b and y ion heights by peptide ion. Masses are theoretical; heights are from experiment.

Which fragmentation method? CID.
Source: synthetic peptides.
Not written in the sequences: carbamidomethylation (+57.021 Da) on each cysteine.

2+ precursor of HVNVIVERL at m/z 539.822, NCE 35
<pre>
(237.135,33) [b2]
(282.169,1) [b5++]
(288.203,5) [y2]
(315.203,1) [y5++]
(331.703,1) [b6++]
(351.178,3) [b3]
(417.246,4) [y3]
(421.758,1) [y7++]
(450.246,13) [b4]
(471.293,1) [y8++]
(474.275,13) [b8++]
(516.314,11) [y4]
(563.330,5) [b5]
(629.398,24) [y5]
(662.398,3) [b6]
(728.466,12) [y6]
(791.441,3) [b7]
(842.509,100) [y7]
(941.578,16) [y8]
(947.542,1) [b8]
</pre>

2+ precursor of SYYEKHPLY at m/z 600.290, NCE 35
<pre>
(182.081,1) [y1]
(251.103,18) [b2]
(265.142,2) [y4++]
(295.165,4) [y2]
(329.190,1) [y5++]
(336.155,1) [b5++]
(392.218,38) [y3]
(393.711,1) [y6++]
(404.685,1) [b6++]
(414.166,8) [b3]
(453.211,10) [b7++]
(475.243,54) [y7++]
(509.753,100) [b8++]
(529.277,8) [y4]
(543.209,8) [b4]
(556.774,7) [y8++]
(657.372,20) [y5]
(671.304,3) [b5]
(786.414,22) [y6]
(808.362,9) [b6]
(905.415,3) [b7]
(949.478,42) [y7]
(1018.499,2) [b8]
(1112.541,1) [y8]
</pre>

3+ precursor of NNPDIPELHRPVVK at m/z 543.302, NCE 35
<pre>
(173.128,1) [y3++]
(229.093,7) [b2]
(246.181,1) [y2]
(326.146,1) [b3]
(345.250,1) [y3]
(368.235,1) [y6++]
(424.777,2) [y7++]
(441.173,1) [b4]
(442.302,1) [y4]
(489.298,1) [y8++]
(537.825,6) [y9++]
(554.257,1) [b5]
(594.367,4) [y10++]
(598.404,1) [y5]
(642.328,1) [b11++]
(651.880,3) [y11++]
(691.862,3) [b12++]
(700.406,100) [y12++]
(735.462,1) [y6]
(741.397,1) [b13++]
(757.428,1) [y13++]
(780.352,1) [b7]
(848.547,1) [y7]
(893.436,1) [b8]
(977.589,1) [y8]
(1074.642,1) [y9]
</pre>

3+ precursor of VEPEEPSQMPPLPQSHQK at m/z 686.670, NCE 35
<pre>
(229.118,54) [b2]
(250.135,1) [y4++]
(275.171,1) [y2]
(314.164,1) [y5++]
(326.171,2) [b3]
(362.690,7) [y6++]
(412.230,1) [y3]
(419.233,1) [y7++]
(455.214,2) [b4]
(467.759,3) [y8++]
(499.262,2) [y4]
(516.285,54) [y9++]
(581.805,8) [y10++]
(584.256,20) [b5]
(627.321,5) [y5]
(681.309,4) [b6]
(689.351,1) [y12++]
(724.374,10) [y6]
(737.877,100) [y13++]
(768.341,5) [b7]
(802.398,31) [y14++]
(837.458,7) [y7]
(866.920,8) [y15++]
(892.420,4) [b16++]
(896.400,5) [b8]
(934.510,5) [y8]
(956.449,4) [b17++]
(979.967,4) [y17++]
(1027.440,8) [b9]
(1031.563,11) [y9]
(1124.493,1) [b10]
(1162.604,1) [y10]
(1290.662,1) [y11]
(1334.630,1) [b12]
(1431.682,1) [b13]
(1474.747,1) [y13]
</pre>

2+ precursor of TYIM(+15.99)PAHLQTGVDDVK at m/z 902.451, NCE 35
<pre>
(265.118,5) [b2]
(361.208,9) [y3]
(378.202,7) [b3]
(431.219,1) [y8++]
(472.239,1) [b8++]
(476.235,6) [y4]
(525.238,16) [b4]
(536.268,1) [b9++]
(556.291,3) [y10++]
(575.304,1) [y5]
(591.809,2) [y11++]
(615.303,2) [b11++]
(622.291,2) [b5]
(632.325,8) [y6]
(640.336,19) [y12++]
(664.837,1) [b12++]
(693.328,3) [b6]
(713.853,31) [y13++]
(722.350,1) [b13++]
(733.373,16) [y7]
(770.395,43) [y14++]
(779.864,8) [b14++]
(829.398,4) [b15++]
(830.387,10) [b7]
(851.927,2) [y15++]
(861.431,27) [y8]
(943.471,11) [b8]
(974.515,24) [y9]
(1071.529,12) [b9]
(1111.574,27) [y10]
(1172.577,5) [b10]
(1182.611,7) [y11]
(1229.598,2) [b11]
(1279.664,100) [y12]
(1328.667,9) [b12]
(1426.699,8) [y13]
(1443.694,11) [b13]
(1539.784,1) [y14]
(1558.721,30) [b14]
(1657.789,5) [b15]
(1702.847,1) [y15]
</pre>

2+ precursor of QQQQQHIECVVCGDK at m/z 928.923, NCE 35
<pre>
(257.124,1) [b2]
(262.140,1) [y2]
(319.161,13) [y3]
(385.183,9) [b3]
(479.192,81) [y4]
(510.746,1) [b8++]
(513.242,4) [b4]
(540.247,1) [y9++]
(578.260,52) [y5]
(640.296,3) [b10++]
(641.300,8) [b5]
(672.805,1) [y11++]
(677.329,14) [y6]
(689.830,6) [b11++]
(736.835,11) [y12++]
(769.846,3) [b12++]
(778.359,10) [b6]
(800.864,33) [y13++]
(837.359,66) [y7]
(855.870,58) [b14++]
(864.893,6) [y14++]
(891.443,29) [b7]
(966.402,100) [y8]
(1020.486,14) [b8]
(1079.486,54) [y9]
(1180.516,2) [b9]
(1216.545,90) [y10]
(1279.585,18) [b10]
(1344.604,31) [y11]
(1378.653,25) [b11]
(1472.662,10) [y12]
(1538.684,7) [b12]
(1595.705,2) [b13]
(1600.721,8) [y13]
(1710.732,3) [b14]
(1728.779,1) [y14]
</pre>

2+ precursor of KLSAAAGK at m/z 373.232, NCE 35
<pre>
(147.113,9) [y1]
(173.608,1) [y4++]
(204.134,1) [y2]
(209.126,1) [y5++]
(236.150,1) [b5++]
(242.186,6) [b2]
(275.171,1) [y3]
(300.179,2) [b7++]
(309.184,1) [y7++]
(329.218,2) [b3]
(346.208,3) [y4]
(400.255,1) [b4]
(417.246,1) [y5]
(471.293,2) [b5]
(504.278,70) [y6]
(542.330,1) [b6]
(599.351,19) [b7]
(617.362,100) [y7]
</pre>